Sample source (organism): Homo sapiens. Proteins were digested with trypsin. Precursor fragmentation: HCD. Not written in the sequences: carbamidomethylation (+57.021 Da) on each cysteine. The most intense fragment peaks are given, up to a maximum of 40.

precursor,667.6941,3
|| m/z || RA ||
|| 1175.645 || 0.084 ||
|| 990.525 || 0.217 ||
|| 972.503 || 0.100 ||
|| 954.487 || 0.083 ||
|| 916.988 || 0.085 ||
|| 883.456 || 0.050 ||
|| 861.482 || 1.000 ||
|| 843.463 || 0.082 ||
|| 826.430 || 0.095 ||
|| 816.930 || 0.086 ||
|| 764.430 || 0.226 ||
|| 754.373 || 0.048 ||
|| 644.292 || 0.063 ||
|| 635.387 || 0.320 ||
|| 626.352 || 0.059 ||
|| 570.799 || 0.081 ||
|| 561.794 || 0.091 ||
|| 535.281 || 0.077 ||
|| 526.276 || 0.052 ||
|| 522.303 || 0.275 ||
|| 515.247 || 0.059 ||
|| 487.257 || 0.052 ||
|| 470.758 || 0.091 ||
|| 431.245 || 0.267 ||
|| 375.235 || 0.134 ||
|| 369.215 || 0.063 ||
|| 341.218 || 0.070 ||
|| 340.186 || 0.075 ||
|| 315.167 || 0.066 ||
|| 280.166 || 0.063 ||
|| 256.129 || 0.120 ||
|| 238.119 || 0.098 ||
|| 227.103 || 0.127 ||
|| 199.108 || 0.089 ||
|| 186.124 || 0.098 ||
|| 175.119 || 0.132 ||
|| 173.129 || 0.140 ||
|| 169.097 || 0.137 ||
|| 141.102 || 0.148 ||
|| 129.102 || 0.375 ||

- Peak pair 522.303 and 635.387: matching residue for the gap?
  The spacing of 113.084 matches leucine or isoleucine (L/I), whose residue mass is 113.084.

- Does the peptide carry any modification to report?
  No, none.

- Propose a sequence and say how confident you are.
  APSLKEAEGKEPELFLSR
ID confidence: 99%

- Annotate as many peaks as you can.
  175.119 [y1+], 375.235 [y3+], 522.303 [y4+], 635.387 [y5+], 764.430 [y6+], 861.482 [y7+], 431.245 [y7++], 990.525 [y8+], 1175.645 [y10+], 816.930 [y14++], 916.988 [y16++], 169.097 [b2+], 256.129 [b3+], 369.215 [b4+], 626.352 [b6+], 826.430 [b8+], 883.456 [b9+], 570.799 [b11++], 487.257 [y8-NH3++], 238.119 [b3-H2O+], 561.794 [b11-H2O++], 141.102 [a2+], 341.218 [a4+], 186.124 [int(GK)], 199.108 [int(EP-CO)], 227.103 [int(EP)], 315.167 [int(EGK)], 340.186 [int(PEL)]

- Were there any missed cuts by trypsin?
  Yes, 2; the enzyme did not cut after K5 and K10.

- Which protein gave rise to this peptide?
  IQ calmodulin-binding motif-containing protein 1 (IQCB1, Q15051), residues 524 to 541.

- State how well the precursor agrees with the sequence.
  The calculated m/z equals 667.6932; accordingly, the error equals +1.3 ppm.

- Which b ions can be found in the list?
  b2, b3, b4, b6, b8, b9 and b11.